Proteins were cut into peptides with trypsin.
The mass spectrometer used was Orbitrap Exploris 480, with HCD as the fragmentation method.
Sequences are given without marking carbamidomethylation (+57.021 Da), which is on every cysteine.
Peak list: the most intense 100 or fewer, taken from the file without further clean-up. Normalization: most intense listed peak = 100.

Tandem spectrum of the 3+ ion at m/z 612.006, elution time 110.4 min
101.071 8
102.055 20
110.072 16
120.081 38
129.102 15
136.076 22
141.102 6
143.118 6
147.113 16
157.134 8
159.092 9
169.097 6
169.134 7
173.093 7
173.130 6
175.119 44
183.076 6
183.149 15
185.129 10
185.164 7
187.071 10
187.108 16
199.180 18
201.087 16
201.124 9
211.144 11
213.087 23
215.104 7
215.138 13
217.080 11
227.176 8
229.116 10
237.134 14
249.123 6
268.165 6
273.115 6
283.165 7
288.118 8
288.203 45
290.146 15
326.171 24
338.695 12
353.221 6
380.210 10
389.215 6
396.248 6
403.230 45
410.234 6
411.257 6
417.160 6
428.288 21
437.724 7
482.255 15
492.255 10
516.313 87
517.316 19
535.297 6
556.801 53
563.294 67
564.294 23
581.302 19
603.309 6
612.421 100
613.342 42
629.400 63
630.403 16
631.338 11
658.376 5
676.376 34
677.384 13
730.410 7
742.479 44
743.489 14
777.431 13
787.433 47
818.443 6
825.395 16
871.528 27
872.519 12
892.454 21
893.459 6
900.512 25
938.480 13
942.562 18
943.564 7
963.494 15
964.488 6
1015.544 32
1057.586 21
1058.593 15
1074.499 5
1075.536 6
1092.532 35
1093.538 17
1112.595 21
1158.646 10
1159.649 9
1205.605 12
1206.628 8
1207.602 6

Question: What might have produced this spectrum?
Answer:
1. HVSPAALTDAELILIDR (prob. 0.99)

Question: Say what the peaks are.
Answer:
* 175.119 = y_1
* 290.146 = y_2
* 403.230 = y_3
* 516.313 = y_4
* 629.400 = y_5
* 742.479 = y_6
* 871.528 = y_7
* 942.562 = y_8
* 1057.586 = y_9
* 1158.646 = y_10
* 237.134 = b_2
* 492.255 = b_5
* 563.294 = b_6
* 676.376 = b_7
* 338.695 = b_7^2
* 777.431 = b_8
* 389.215 = b_8^2
* 892.454 = b_9
* 963.494 = b_10
* 482.255 = b_10^2
* 1092.532 = b_11
* 1205.605 = b_12
* 603.309 = b_12^2
* 273.115 = y_2-NH3
* 658.376 = b_7-H2O
* 380.210 = b_8-H2O^2
* 437.724 = b_9-H2O^2
* 535.297 = a_6
* 141.102 = PA-CO internal
* 157.134 = AL-CO internal
* 169.097 = PA internal
* 173.093 = AE-CO internal
* 183.076 = AE-H2O internal
* 185.129 = AL internal
* 187.071 = DA internal
* 187.108 = VS internal
* 199.180 = LI-CO internal
* 201.087 = AE internal
* 201.124 = ID-CO internal
* 215.138 = LT internal
* 217.080 = TD internal
* 227.176 = LI internal
* 229.116 = ID internal
* 288.118 = TDA internal
* 353.221 = PAAL internal
* 417.160 = TDAE internal
* 102.055 = imm E
* 110.072 = imm H
* 517.316 = y_4 13C
* 564.294 = b_6 13C
* 630.403 = y_5 13C
* 677.384 = b_7 13C
* 743.489 = y_6 13C
* 893.459 = b_9 13C
* 943.564 = y_8 13C
* 1058.593 = y_9 13C
* 1093.538 = b_11 13C
* 1159.649 = y_10 13C

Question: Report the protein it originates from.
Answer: Probable phosphoketolase (xfp, Q1MCD9, Rhizobium johnstonii), residues 4 to 20 (not unique: other genes encoding it, 1).